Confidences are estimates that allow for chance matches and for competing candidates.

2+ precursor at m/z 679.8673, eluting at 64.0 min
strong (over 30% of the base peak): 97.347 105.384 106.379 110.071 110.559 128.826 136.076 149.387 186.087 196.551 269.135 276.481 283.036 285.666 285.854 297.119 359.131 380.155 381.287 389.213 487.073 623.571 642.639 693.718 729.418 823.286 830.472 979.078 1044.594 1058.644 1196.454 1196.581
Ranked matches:
  EGQTITLNIGQGK: 90%
Elemental formula: C57H99N17O21 | Calculated mass: 1357.7201 Da | Error: -0.1 ppm | Explained intensity: 23% | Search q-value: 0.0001 | Residues the ladder does not order: E1-Q3, T4-I5, L7-I9, G10-K13
Fragment ions: 389.213 [y4], 729.418 [y7], 830.472 [y8], 1044.594 [y10], 297.119 [b3-H2O]

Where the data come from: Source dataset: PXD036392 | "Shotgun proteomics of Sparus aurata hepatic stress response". The specimen is from Sparus aurata. Recorded for this sample: material: liver; trial: overcrowding; time: 54 days. Protease: trypsin. Spectrometer: Q Exactive.